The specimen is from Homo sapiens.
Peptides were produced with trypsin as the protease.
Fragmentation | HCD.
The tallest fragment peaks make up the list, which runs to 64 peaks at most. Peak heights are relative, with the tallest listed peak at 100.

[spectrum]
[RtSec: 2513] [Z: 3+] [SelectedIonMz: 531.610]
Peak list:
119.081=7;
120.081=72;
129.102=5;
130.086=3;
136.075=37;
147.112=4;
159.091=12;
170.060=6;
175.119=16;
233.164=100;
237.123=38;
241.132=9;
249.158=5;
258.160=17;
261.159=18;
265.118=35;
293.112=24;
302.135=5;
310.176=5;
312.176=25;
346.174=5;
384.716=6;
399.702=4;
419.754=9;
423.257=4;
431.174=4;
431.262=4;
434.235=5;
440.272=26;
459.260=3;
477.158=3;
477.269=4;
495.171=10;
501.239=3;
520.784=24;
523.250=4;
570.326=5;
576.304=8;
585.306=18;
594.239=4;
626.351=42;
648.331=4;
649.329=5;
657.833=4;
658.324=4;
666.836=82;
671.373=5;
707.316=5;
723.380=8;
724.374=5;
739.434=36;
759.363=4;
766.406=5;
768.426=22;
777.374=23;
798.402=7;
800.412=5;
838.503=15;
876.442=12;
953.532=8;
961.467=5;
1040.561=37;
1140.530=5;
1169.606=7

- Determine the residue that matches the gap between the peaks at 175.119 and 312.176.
  The distance between the peaks is 137.057, which fits the residue mass of histidine (H), 137.059.

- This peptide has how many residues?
  Residues: 12.

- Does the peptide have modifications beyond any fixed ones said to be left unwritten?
  Nope.

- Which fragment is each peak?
  y1 +R = 175.119, y2 +H = 312.176, y3 +K = 440.272, y4 +W = 626.351, y5 +L = 739.434, y6 +V = 838.503, y6++ = 419.754, y7 +D = 953.532, y7++ = 477.269, y8 +S = 1040.561, y8++ = 520.784, y9 +E = 1169.606, y9++ = 585.306, y10++ +Y = 666.836, y11++ +I = 723.380, b2 +FI = 261.159, y9-H2O++ = 576.304, y10-H2O++ = 657.833, y10-NH3++ = 658.324, a2 = 233.164, int YE-CO = 265.118, int YE = 293.112, int SDV = 302.135, int ESDV = 431.174, int YESD = 495.171, F immonium = 120.081, Y immonium = 136.075, W immonium = 159.091

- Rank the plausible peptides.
  FIYESDVLWKHR, firm